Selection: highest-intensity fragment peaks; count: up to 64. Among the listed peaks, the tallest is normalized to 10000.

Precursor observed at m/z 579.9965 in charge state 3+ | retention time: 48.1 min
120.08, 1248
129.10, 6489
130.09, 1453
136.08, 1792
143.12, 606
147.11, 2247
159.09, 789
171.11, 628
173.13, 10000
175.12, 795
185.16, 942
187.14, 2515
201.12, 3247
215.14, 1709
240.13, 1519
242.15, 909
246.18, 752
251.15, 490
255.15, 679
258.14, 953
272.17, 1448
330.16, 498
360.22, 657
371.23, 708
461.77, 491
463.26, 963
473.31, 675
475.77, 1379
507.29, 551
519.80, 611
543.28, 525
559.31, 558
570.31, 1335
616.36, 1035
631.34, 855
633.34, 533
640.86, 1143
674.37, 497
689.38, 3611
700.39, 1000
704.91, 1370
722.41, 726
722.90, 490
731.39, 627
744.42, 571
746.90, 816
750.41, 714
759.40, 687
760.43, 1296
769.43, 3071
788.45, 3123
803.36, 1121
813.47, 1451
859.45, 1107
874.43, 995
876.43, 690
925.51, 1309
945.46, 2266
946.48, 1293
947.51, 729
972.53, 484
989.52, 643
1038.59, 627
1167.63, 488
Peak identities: 147.11 (y1 +K); 246.18 (y2 +V); 360.22 (y3 +N); 473.31 (y4 +L); 689.38 (y6 +SE); 788.45 (y7 +V); 925.51 (y8 +H); 463.26 (y8++); 1038.59 (y9 +I); 519.80 (y9++); 1167.63 (y10 +E); 640.86 (y11++ +L); 704.91 (y12++ +K); 769.43 (y13++ +E); 201.12 (b2 +TV); 330.16 (b3 +E); 700.39 (b6 +KLE); 813.47 (b7 +I); 475.77 (b8++ +H); 633.34 (b11++ +VSE); 746.90 (b13++ +LN); 129.10 (y1-H2O); 130.09 (y1-NH3); 760.43 (y13-H2O++); 173.13 (a2); 240.13 (int(EK-H2O)); 251.15 (int(IH)); 258.14 (int(EK))
Proposed peptides: {"TVEKLEIHVSELNVK": "very strong"}
Modifications: none
Error: +0.2 ppm
Share of listed intensity explained: 61%
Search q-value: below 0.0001
Species: Nasonia vitripennis
Order not fixed by the main ion series: T1-V2, S10-E11

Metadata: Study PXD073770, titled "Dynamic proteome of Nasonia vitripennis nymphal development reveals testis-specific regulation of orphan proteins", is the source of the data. The origin of the sample is Nasonia vitripennis. Protease for the digest: trypsin. Acquisition instrument: Q Exactive HF.